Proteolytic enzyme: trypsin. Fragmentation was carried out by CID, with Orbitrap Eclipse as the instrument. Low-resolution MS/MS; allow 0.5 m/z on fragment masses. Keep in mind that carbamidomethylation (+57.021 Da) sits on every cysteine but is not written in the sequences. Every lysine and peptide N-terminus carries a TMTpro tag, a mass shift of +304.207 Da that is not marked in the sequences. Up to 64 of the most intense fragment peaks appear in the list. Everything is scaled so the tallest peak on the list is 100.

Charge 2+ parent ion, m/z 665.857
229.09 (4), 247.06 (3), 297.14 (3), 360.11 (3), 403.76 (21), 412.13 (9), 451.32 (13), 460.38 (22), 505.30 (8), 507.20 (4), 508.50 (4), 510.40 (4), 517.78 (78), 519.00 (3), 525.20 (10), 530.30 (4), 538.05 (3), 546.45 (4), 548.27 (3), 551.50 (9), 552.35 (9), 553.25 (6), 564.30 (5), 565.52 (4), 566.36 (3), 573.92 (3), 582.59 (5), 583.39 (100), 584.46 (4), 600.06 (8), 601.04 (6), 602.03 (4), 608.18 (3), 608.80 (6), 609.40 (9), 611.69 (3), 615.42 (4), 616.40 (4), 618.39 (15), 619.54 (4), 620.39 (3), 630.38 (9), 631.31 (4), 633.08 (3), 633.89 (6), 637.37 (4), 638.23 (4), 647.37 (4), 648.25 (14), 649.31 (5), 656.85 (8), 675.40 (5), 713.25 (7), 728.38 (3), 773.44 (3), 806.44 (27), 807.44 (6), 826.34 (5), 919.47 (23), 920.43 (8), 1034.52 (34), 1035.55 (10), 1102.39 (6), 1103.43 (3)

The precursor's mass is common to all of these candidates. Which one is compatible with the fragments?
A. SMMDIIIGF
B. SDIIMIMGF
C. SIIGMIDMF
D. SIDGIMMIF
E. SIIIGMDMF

C = SIIGMIDMF. Ion matches (b and y): 0 for A, 2 for B, 11 for C, 3 for D and 9 for E.

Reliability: 0.99
Peaks accounted for: y2 = 297.14, y3 = 412.13, y4 = 525.20, y6 = 713.25, y7 = 826.34, b2 = 505.30, b3 = 618.39, b4 = 675.40, b5 = 806.44, b6 = 919.47, b7 = 1034.52, y4-H2O = 507.20, a4 = 647.37, prec-H2O++ = 656.85, b3 isotope = 619.54, b5 isotope = 807.44, b6 isotope = 920.43, b7 isotope = 1035.55